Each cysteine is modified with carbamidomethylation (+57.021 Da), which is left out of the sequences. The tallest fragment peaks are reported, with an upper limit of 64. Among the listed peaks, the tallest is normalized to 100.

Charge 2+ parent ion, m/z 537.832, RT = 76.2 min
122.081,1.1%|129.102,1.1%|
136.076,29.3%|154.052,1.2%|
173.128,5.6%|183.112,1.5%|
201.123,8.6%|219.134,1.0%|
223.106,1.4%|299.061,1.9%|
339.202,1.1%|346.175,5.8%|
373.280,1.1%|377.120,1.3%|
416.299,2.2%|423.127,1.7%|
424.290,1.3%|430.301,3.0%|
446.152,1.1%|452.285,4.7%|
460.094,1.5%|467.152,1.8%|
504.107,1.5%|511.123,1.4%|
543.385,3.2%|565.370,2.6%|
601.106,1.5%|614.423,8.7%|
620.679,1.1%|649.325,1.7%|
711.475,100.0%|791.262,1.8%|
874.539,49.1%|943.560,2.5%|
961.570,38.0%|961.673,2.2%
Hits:
1. ISYPALGLLK (confidence 99%)
PTMs: none
Share of listed intensity explained: 90%
Bond coverage: 7 of 9
Protein match: Cyclin-dependent kinase-like 1 (CDKL1, Q00532)
Observed mass: 1073.649 Da
Assignments: y(3)+ 373.28; y(4)+ 430.30; y(5)+ 543.39; y(6)+ 614.42; y(7)+ 711.48; y(8)+ 874.54; y(9)+ 961.57; b(2)+ 201.12; y(1)-H2O+ 129.10; y(9)-H2O+ 943.56; b(2)-H2O+ 183.11; b(3)-H2O+ 346.18; a(2)+ 173.13; internal-PALG 339.20; internal-PALGL 452.29; internal-PALGLL 565.37; Y immonium 136.08

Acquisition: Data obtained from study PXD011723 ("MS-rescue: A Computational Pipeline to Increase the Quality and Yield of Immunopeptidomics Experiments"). organism=Homo sapiens. Recorded for this sample: strain: Jurkat; material: cells; health: T-cell acute lymphoblastic leukemia; treatment: lysis with sodium deoxycholate; dose: 0.25% (w/v); extract: HLA class I immunoprecipitation (W6/32); fraction: pooled odd fractions. Data were acquired on peptides that had not been treated with a protease. The mass spectrometer was Orbitrap Fusion Lumos.